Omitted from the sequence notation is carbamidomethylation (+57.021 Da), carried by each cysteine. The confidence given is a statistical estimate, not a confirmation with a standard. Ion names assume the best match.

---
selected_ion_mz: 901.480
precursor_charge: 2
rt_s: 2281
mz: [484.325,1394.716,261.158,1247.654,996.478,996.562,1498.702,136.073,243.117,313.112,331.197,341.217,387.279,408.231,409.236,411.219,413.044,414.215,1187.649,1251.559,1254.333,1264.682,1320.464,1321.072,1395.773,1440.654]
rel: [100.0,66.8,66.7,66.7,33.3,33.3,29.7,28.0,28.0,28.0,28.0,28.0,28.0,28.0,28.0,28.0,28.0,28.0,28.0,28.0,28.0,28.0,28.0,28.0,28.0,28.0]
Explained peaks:
484.33,y4
1394.72,y12
261.16,b2
1247.65,y11
387.28,y3
408.23,b3
Possible peptides: {"IFFFDYDGTLVPIVR": 0.90}
Mods: none | Monoisotopic mass: 1800.9451 Da | Bond coverage: 5 of 14 | Observed mass: 1800.945 Da

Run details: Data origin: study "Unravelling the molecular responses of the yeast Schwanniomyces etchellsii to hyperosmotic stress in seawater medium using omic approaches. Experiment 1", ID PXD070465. Sample details: organism: Schwanniomyces etchellsii; strain: CECT 11406; material: yeast cells. The proteins were cleaved with trypsin. The mass spectrometer used for acquisition was TripleTOF 6600+.